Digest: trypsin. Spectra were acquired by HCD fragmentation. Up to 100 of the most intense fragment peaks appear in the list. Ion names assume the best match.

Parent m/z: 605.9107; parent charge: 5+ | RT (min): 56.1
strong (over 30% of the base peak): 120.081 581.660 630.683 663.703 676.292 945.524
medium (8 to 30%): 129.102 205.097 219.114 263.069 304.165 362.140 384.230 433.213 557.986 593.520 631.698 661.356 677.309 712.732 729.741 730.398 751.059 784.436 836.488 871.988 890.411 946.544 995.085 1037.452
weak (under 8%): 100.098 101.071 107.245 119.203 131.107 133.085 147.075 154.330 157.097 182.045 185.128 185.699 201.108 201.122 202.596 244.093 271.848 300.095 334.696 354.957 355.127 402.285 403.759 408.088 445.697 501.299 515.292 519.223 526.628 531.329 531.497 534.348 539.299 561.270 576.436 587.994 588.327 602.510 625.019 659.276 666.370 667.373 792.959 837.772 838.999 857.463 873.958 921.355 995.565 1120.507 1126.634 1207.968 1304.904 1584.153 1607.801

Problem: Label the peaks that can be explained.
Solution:
y3	402.285
y4	531.329
y5++	334.696
y6++	384.230
y13++	792.959
y14+++	557.986
y15++	871.988
y15+++	581.660
y16++	945.524
y16+++	630.683
y17+++	663.703
y19+++	751.059
b2	205.097
b3	304.165
b4	433.213
b5	561.270
b6	676.292
y1-H2O	129.102
y13-NH3++	784.436
b6-NH3	659.276
precursor-NH3^5	602.510
internal GV	157.097
internal FA	219.114
internal QD	244.093
internal DM[Oxidation]	263.069
internal VDM[Oxidation]	362.140
Q immonium	101.071
F immonium	120.081

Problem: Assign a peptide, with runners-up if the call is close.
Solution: FGVEQDVDM[Oxidation]VFASFIRKASDVHEVRK
Confidence in the match: near certain
Other candidates: nothing close

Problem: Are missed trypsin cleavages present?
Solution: Count: 3. Location: after R16, K17 and R25.

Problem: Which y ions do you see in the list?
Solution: y3, y4, y5, y6, y13, y14, y15, y16, y17 and y19.